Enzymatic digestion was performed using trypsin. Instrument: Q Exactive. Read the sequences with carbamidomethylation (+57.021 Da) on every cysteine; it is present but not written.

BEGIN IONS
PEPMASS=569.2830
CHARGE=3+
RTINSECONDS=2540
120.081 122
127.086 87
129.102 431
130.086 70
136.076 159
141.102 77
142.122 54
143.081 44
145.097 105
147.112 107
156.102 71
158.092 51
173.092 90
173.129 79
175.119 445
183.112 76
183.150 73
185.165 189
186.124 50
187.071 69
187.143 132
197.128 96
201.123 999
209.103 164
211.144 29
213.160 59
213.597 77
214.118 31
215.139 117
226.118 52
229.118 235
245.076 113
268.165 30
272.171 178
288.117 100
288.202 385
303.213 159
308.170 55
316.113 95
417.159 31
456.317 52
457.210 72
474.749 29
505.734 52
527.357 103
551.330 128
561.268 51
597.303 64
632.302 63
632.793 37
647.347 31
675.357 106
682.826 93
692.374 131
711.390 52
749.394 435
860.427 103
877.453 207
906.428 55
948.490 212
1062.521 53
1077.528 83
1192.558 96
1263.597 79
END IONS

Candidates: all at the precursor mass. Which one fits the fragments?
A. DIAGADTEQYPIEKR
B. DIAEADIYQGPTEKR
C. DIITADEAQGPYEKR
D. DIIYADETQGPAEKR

C.

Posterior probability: 99%
Peak labels: 175.119 y1 +R, 303.213 y2 +K, 692.374 y5 +PYE, 749.394 y6 +G, 877.453 y7 +Q, 948.490 y8 +A, 474.749 y8^2+, 1077.528 y9 +E, 1192.558 y10 +D, 1263.597 y11 +A, 632.302 y11^2+, 682.826 y12^2+ +T, 229.118 b2 +DI, 158.092 y1-NH3, 860.427 y7-NH3, 201.123 a2, 145.097 TA-CO internal, 173.092 TA internal, 187.071 AD internal, 187.143 IT-CO internal, 197.128 IT-H2O internal, 215.139 IT internal, 245.076 DE internal, 288.117 TAD internal, 316.113 ADE internal, 417.159 TADE internal, 136.076 immonium Y